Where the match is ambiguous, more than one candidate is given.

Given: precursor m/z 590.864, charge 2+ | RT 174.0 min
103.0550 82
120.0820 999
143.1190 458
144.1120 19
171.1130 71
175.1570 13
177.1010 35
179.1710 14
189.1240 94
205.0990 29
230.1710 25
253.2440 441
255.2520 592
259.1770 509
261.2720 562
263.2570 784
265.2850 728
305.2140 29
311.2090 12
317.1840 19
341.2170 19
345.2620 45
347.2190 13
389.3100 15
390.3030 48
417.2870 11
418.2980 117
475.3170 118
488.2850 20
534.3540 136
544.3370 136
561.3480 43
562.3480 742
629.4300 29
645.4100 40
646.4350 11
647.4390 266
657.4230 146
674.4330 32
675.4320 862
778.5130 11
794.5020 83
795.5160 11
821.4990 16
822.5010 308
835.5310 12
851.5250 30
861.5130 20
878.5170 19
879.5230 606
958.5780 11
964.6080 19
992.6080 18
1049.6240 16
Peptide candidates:
#1 [TMTpro]-LGSIFGLGL (confidence 99%)
Intensity explained: 51% | Backbone bonds with an ion: 8 of 8 | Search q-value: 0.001 | Observed mass: 1179.713 Da | Residues the ladder does not order: none
Annotation:
| m/z | ion |
|---|---|
| 120.0820 | imm F |
| 171.1130 | y2-H2O |
| 189.1240 | y2 |
| 305.2140 | whole tag |
| 341.2170 | y4-H2O |
| 390.3030 | a1 |
| 418.2980 | b1 |
| 475.3170 | b2 |
| 534.3540 | a3 |
| 544.3370 | b3-H2O |
| 562.3480 | b3 |
| 647.4390 | a4 |
| 657.4230 | b4-H2O |
| 675.4320 | b4 |
| 794.5020 | a5 |
| 822.5010 | b5 |
| 851.5250 | a6 |
| 861.5130 | b6-H2O |
| 879.5230 | b6 |
| 964.6080 | a7 |
| 992.6080 | b7 |
| 1049.6240 | b8 |

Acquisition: Sample organism: Cricetulus griseus. Sample conditions: run type: fraction series; strain: CHO-K1 GS; material: cells; extract: tryptic peptides, high pH reversed-phase fraction; fraction: fraction 4. The protein sample was treated with trypsin for digestion. Data acquired on timsTOF Pro.